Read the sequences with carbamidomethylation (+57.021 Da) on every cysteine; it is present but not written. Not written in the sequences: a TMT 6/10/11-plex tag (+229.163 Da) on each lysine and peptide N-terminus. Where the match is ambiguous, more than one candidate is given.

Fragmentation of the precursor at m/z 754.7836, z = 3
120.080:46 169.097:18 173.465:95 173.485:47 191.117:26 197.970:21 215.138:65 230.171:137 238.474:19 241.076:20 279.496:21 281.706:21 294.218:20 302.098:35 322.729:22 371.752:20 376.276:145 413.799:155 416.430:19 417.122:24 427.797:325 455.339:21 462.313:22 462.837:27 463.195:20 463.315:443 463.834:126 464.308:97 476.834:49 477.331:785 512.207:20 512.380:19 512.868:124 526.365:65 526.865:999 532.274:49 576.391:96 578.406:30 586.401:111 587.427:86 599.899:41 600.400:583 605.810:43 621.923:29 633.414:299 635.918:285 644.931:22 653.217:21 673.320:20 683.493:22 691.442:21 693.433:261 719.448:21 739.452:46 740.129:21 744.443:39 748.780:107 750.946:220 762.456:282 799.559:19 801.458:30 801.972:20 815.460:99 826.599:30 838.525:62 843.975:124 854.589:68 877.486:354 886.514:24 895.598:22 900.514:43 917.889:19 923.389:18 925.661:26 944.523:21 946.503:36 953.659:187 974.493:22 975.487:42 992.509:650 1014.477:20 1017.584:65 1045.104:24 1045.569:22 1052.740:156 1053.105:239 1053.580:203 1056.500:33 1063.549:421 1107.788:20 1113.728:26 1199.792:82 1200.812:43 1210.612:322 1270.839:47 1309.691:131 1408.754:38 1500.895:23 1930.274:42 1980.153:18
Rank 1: KGPLVVFAN(deam)DEGISK [99%]
Formula: C95[13C]12H175N20[15N]3O29
Share of listed intensity explained: 74%
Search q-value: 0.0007
From protein: Large ribosomal subunit protein uL4 C-terminal domain-containing protein (CHLRE_09g397697v5, A8J0I0)
Residues: 205-219
Order not fixed by the main ion series: P3-L4
Marked peaks:
imm F: 120.08
tag ion: 230.17
b1^2: 294.22
AN(deam)D internal: 302.10
b2^2: 322.73
y1: 376.28
b4^2: 427.80
y2: 463.32
b5^2: 477.33
b6^2: 526.87
y8^2: 532.27
y3: 576.39
b1: 587.43
b7^2: 600.40
y9^2: 605.81
y4: 633.41
b8^2: 635.92
b9^2: 693.43
y5-18: 744.44
precursor-18^3: 748.78
b10^2: 750.95
y5: 762.46
b11^2: 815.46
b12^2: 843.98
b4: 854.59
y6: 877.49
b13^2: 900.51
a5: 925.66
b5: 953.66
y7-18: 974.49
y7-17: 975.49
y7: 992.51
y8: 1063.55
b7: 1199.79
y9: 1210.61
b8: 1270.84
y10: 1309.69
y11: 1408.75
b10: 1500.90

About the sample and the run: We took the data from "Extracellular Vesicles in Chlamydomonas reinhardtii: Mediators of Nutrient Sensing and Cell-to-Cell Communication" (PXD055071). The sample originates from Chlamydomonas reinhardtii. Digest: trypsin. Data were collected with HCD fragmentation on Orbitrap Fusion.